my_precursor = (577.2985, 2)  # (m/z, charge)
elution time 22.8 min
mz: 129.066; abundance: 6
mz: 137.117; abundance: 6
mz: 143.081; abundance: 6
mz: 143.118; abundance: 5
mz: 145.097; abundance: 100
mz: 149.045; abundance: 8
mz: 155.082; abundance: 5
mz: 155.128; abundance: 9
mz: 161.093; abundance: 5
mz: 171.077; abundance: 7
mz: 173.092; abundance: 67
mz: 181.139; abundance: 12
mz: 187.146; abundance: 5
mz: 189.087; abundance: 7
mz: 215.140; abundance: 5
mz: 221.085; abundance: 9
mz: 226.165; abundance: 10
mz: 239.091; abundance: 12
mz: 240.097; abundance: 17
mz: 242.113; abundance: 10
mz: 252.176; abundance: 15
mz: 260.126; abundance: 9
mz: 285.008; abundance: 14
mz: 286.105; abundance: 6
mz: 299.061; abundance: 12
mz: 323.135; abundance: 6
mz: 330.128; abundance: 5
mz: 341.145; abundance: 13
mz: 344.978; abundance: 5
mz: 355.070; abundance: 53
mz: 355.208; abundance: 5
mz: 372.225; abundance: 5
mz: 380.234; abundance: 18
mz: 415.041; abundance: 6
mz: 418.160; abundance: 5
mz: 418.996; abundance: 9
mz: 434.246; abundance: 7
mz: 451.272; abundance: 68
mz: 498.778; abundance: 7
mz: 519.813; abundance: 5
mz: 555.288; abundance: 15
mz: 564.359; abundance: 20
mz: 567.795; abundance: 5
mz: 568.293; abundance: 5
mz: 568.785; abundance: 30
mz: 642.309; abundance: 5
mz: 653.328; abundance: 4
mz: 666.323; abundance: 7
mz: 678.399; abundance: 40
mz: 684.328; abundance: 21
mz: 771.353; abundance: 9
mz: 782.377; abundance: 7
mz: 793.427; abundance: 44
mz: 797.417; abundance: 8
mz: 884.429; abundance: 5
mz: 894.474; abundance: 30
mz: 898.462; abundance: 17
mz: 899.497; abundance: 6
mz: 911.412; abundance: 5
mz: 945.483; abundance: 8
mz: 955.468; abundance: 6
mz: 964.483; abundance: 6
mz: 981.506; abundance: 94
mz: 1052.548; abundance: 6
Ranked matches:
#1 ATSDTLESPPK(+8), 90%
Theoretical neutral mass: 1152.5754 Da; Error: +6.1 ppm; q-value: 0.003; Precursor neutral mass: 1152.582 Da; Order not fixed by the main ion series: A1-T2, D4-T5, L6-P9
Peak labels: 155.128 y1+ | 252.176 y2+ | 678.399 y6+ | 894.474 y8+ | 981.506 y9+ | 173.092 b2+ | 260.126 b3+ | 137.117 y1-H2O+ | 964.483 y9-NH3+ | 155.082 b2-H2O+ | 242.113 b3-H2O+ | 145.097 a2+ | 568.293 p-H2O++ | 568.785 p-NH3++ | 161.093 internal-TS-CO | 171.077 internal-TS-H2O | 187.146 internal-TL-CO | 189.087 internal-TS | 215.140 internal-TL

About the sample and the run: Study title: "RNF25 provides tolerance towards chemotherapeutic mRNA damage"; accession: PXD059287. organism=Homo sapiens. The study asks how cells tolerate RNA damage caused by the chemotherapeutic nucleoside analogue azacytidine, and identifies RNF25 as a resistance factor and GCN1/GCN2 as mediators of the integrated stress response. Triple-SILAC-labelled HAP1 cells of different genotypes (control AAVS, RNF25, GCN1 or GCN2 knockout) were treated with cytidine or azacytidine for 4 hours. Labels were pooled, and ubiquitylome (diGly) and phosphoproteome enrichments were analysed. The peptides come from proteins digested with trypsin. Data were collected with HCD fragmentation on Q Exactive Plus.